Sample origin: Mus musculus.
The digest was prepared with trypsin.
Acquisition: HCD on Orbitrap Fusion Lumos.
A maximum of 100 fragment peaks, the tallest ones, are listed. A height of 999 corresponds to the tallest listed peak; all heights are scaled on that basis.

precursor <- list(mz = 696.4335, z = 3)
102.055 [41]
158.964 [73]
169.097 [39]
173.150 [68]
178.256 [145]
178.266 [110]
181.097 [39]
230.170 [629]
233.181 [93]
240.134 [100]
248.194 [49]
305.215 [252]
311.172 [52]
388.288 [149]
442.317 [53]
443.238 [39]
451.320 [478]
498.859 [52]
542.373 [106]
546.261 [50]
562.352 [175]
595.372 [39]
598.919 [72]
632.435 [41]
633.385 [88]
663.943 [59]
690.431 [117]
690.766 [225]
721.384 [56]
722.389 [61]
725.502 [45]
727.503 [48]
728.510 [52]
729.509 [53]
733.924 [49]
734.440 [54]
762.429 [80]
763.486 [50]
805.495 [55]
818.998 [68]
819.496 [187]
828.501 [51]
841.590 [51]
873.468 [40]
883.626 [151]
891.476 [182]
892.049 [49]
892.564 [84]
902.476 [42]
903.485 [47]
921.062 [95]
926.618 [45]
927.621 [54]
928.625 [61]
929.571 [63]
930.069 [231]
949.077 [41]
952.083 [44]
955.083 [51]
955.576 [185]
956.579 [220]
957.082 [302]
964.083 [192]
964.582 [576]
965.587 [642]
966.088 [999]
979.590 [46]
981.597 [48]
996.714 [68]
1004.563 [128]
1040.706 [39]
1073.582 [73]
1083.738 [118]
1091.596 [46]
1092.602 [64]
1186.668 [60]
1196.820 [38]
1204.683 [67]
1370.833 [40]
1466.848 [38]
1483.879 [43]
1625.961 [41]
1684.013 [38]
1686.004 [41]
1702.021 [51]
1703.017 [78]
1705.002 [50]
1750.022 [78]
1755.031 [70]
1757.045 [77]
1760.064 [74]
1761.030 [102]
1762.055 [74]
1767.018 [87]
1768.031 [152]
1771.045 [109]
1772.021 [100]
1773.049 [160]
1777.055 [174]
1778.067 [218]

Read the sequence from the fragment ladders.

The precursor's neutral mass is 2086.279 Da, given m/z 696.4335 and charge 3+.

y ladder, read from the C-terminal end, beginning with water plus a proton (19.018):
y1 451.320: +432.302 = K(+304.21)
y2 883.626: +432.306 = K(+304.21)
y3 996.714: +113.088 = L/I
y4 1083.738: +87.024 = S
y5 1196.820: +113.082 = L/I
Last y -> MH+ (whole peptide): 890.47 = an open gap

b ladder, starting at 1.007 for a proton, read from the N-terminus:
b2 562.352: +561.345 = possibly E + K(+304.21) (order not shown)
b3 633.385: +71.033 = A
b4 762.429: +129.044 = E
b5 891.476: +129.047 = E
b6 1004.563: +113.087 = L/I
b7 1091.596: +87.033 = S
b8 1204.683: +113.087 = L/I
The last b ion falls 864.59 short of MH+ minus water, which corresponds to perhaps K(+304.21) + K(+304.21)

Combined: <561.345>AEELSLK[TMTpro]K[TMTpro]. These steps give only the mass of each gap. Read L as L or I.

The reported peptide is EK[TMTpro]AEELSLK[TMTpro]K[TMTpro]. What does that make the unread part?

EK[TMTpro] accounts for the 561.345 gap (calc. 561.345).
Its calculated mass is 2086.282 Da, and the precursor gives 2086.279.

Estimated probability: 0.99
Explained peaks: {"y1": 451.320, "y2": 883.626, "y2 2+": 442.317, "y3": 996.714, "y3 2+": 498.859, "y4": 1083.738, "y4 2+": 542.373, "y5": 1196.820, "y5 2+": 598.919, "y8 2+": 763.486, "b2": 562.352, "b3": 633.385, "b4": 762.429, "b5": 891.476, "b6": 1004.563, "b7": 1091.596, "b8": 1204.683, "b9 2+": 818.998, "b5-H2O": 873.468, "b7-H2O": 1073.582, "b8-H2O": 1186.668, "a1": 102.055, "a4": 734.440, "precursor-H2O 3+": 690.431, "precursor-NH3 3+": 690.766, "cleaved tag": 305.215}